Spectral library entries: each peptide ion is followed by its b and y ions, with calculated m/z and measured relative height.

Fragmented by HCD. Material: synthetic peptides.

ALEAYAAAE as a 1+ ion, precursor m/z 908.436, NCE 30
<148.060, 8> y1
<185.128, 58> b2
<219.098, 16> y2
<290.135, 10> y3
<314.171, 100> b3
<361.172, 7> y4
<385.208, 90> b4
<524.235, 5> y5
<548.271, 37> b5
<619.309, 47> b6
<690.346, 28> b7
<761.383, 4> b8

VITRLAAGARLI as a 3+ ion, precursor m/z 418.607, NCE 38
<132.102, 5> y1
<213.160, 4> b2
<235.658, 2> b4²⁺
<245.186, 4> y2
<401.287, 2> y3
<470.309, 6> b4
<470.806, 5> y9²⁺
<472.324, 3> y4
<521.330, 100> y10²⁺
<529.346, 19> y5
<577.872, 49> y11²⁺
<583.393, 2> b5
<600.383, 19> y6
<654.430, 2> b6
<671.420, 23> y7
<784.504, 17> y8

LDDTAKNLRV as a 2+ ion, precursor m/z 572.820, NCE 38
<229.118, 50> b2
<274.187, 16> y2
<315.208, 15> y5²⁺
<344.145, 35> b3
<350.727, 16> y6²⁺
<387.271, 17> y3
<401.251, 24> y7²⁺
<458.764, 34> y8²⁺
<501.314, 89> y4
<514.280, 15> b9²⁺
<516.278, 45> y9²⁺
<629.409, 100> y5
<700.446, 100> y6
<801.494, 67> y7
<916.521, 75> y8
<1031.548, 69> y9

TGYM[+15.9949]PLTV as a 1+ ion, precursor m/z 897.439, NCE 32
<159.076, 3> b2
<219.134, 19> y2
<322.140, 100> b3
<332.218, 2> y3
<429.271, 58> y4
<469.175, 69> b4
<566.228, 7> b5
<576.306, 8> y5
<679.312, 9> b6
<780.360, 4> b7

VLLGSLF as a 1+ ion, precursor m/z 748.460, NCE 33
<166.086, 8> y1
<213.160, 100> b2
<279.170, 27> y2
<326.244, 15> b3
<383.265, 14> b4
<423.224, 6> y4
<470.297, 37> b5
<536.308, 21> y5
<583.381, 8> b6

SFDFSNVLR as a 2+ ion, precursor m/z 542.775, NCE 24
<175.119, 5> y1
<235.108, 36> b2
<288.203, 6> y2
<350.135, 31> b3
<387.271, 3> y3
<425.725, 1> y7²⁺
<497.203, 2> b4
<499.259, 4> y8²⁺
<501.314, 8> y4
<588.346, 33> y5
<735.415, 33> y6
<797.346, 2> b7
<850.442, 100> y7

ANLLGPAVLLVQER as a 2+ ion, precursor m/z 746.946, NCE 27
<175.119, 1> y1
<186.087, 28> b2
<299.171, 54> b3
<304.162, 2> y2
<412.255, 8> b4
<432.220, 7> y3
<469.277, 7> b5
<512.811, 9> y9²⁺
<531.289, 8> y4
<541.322, 4> y10²⁺
<597.864, 3> y11²⁺
<644.373, 10> y5
<654.406, 3> y12²⁺
<736.435, 2> b8
<757.457, 20> y6
<856.525, 8> y7
<927.562, 2> y8
<1024.615, 60> y9
<1081.636, 100> y10
<1194.720, 22> y11
<1307.805, 1> y12

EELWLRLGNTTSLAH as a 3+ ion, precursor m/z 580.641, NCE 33
<156.077, 100> y1
<227.114, 33> y2
<259.092, 30> b2
<264.642, 1> y5²⁺
<340.198, 6> y3
<372.177, 5> b3
<427.230, 13> y4
<528.278, 12> y5
<535.291, 20> y10²⁺
<591.833, 59> y11²⁺
<629.325, 5> y6
<684.873, 46> y12²⁺
<741.415, 24> y13²⁺
<743.368, 3> y7
<800.390, 3> y8
<805.936, 2> y14²⁺
<913.474, 2> y9

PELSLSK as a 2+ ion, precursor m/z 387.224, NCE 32
<147.113, 48> y1
<227.103, 93> b2
<234.145, 100> y2
<340.187, 24> b3
<347.229, 32> y3
<427.219, 23> b4
<434.261, 55> y4
<540.303, 3> b5
<547.345, 53> y5
<676.388, 56> y6

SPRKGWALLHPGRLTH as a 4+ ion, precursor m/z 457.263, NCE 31
<156.077, 35> y1
<257.124, 1> y2
<263.658, 3> y4²⁺
<273.152, 1> y7³⁺
<340.696, 100> y6²⁺
<341.193, 38> b3
<348.542, 3> y9³⁺
<356.698, 9> b6²⁺
<370.208, 1> y3
<382.889, 4> b10³⁺
<392.217, 9> b7²⁺
<409.225, 22> y7²⁺
<448.759, 22> b8²⁺
<453.254, 12> y12³⁺
<465.767, 7> y8²⁺
<469.288, 6> b4
<486.281, 3> b13³⁺
<505.301, 20> b9²⁺
<522.309, 12> y9²⁺
<526.310, 7> y4
<547.986, 3> y14³⁺
<557.658, 7> b15³⁺
<557.828, 19> y10²⁺
<573.830, 32> b10²⁺
<580.337, 9> y15³⁺
<583.331, 9> y5
<679.378, 1> y12²⁺
<680.384, 65> y6
<712.389, 3> b6
<783.426, 4> b7
<817.443, 4> y7
<896.510, 4> b8
<1009.594, 6> b9

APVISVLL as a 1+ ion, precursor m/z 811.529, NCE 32
<169.097, 27> b2
<245.186, 13> y2
<268.166, 100> b3
<344.254, 2> y3
<381.250, 57> b4
<431.286, 2> y4
<468.282, 38> b5
<544.370, 3> y5
<567.350, 30> b6
<680.434, 11> b7

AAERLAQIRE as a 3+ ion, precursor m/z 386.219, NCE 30
<143.081, 12> b2
<148.060, 2> y1
<304.162, 6> y2
<417.246, 11> y3
<428.225, 4> b4
<443.267, 28> y7²⁺
<507.788, 75> y8²⁺
<541.309, 5> b5
<543.307, 100> y9²⁺
<545.304, 13> y4
<616.341, 8> y5
<729.425, 5> y6

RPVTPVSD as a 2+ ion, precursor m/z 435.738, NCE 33
<134.045, 40> y1
<221.077, 100> y2
<227.642, 3> b4²⁺
<254.161, 8> b2
<276.169, 5> b5²⁺
<353.230, 10> b3
<369.219, 3> b7²⁺
<417.198, 4> y4
<454.277, 91> b4
<551.330, 6> b5
<650.398, 90> b6
<737.430, 11> b7

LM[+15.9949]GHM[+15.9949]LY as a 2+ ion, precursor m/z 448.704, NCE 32
<182.081, 72> y1
<228.107, 16> b4²⁺
<261.127, 35> b2
<295.165, 16> y2
<301.625, 53> b5²⁺
<442.201, 16> y3
<455.207, 100> b4
<579.260, 18> y4
<602.242, 61> b5
<636.281, 27> y5
<715.327, 13> b6
<783.316, 31> y6